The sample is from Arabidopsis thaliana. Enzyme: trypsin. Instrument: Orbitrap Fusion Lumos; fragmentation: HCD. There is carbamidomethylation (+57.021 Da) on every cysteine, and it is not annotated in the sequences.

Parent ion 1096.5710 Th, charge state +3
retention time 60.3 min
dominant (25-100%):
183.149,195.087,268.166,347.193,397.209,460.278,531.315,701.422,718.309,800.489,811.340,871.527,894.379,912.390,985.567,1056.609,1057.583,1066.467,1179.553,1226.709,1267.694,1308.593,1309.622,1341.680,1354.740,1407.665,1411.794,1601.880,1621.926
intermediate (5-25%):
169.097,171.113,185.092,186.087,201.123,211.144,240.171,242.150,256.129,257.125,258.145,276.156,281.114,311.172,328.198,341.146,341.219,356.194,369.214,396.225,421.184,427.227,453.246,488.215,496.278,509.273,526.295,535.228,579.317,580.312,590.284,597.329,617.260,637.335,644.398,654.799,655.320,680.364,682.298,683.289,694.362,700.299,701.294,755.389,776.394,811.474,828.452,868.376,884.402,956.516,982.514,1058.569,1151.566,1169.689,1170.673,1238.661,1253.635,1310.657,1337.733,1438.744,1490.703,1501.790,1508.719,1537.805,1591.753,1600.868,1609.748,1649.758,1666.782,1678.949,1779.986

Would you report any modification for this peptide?
No, nothing to report.

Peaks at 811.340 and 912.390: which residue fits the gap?
The gap is 101.050, which matches threonine (T), residue mass 101.048.

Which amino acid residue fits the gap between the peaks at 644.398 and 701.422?
The gap amounts to 57.024; the matching residue is glycine (G) at residue mass 57.021.

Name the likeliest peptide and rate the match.
GHPENFETPGIEVTTGPLGQGIANAVGLALAEK (confidence 99%)

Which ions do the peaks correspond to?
{"y2": 276.156, "y3": 347.193, "y4": 460.278, "y5": 531.315, "y6": 644.398, "y7": 701.422, "y8": 800.489, "y9": 871.527, "y10": 985.567, "y11": 1056.609, "y12": 1169.689, "y13": 1226.709, "y15": 1411.794, "y17": 1621.926, "y17^2+": 811.474, "y18": 1678.949, "y19": 1779.986, "b2": 195.087, "b4": 421.184, "b5": 535.228, "b6": 682.298, "b7": 811.340, "b8": 912.390, "b10": 1066.467, "b11": 1179.553, "b11^2+": 590.284, "b12": 1308.593, "b12^2+": 654.799, "b13": 1407.665, "b14": 1508.719, "b15": 1609.748, "b16": 1666.782, "y2-18": 258.145, "y14-17": 1337.733, "b8-18": 894.379, "b14-18": 1490.703, "b15-18": 1591.753, "b16-17": 1649.758, "internal GI": 171.113, "internal PL-28": 183.149, "internal GQ": 186.087, "internal VT": 201.123, "internal PL": 211.144, "internal GIA": 242.150, "internal TPG": 256.129, "internal ANA": 257.125, "internal PGI": 268.166, "internal PEN": 341.146, "internal AVGL": 341.219, "internal LGQG": 356.194, "internal TPGI": 369.214, "internal PLGQ": 396.225, "internal PGIE": 397.209, "internal PLGQG": 453.246, "internal PENF": 488.215, "internal PGIEV": 496.278, "internal PGIEVT": 597.329, "internal PENFE": 617.260, "internal PENFET": 718.309}

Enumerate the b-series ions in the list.
b2, b4, b5, b6, b7, b8, b10, b11, b12, b13, b14, b15 and b16.

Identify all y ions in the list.
y2, y3, y4, y5, y6, y7, y8, y9, y10, y11, y12, y13, y15, y17, y18 and y19.

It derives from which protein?
Transketolase-1, chloroplastic (TKL-1, Q8RWV0), residues 177 to 209 (not unique: other genes encoding it, 1).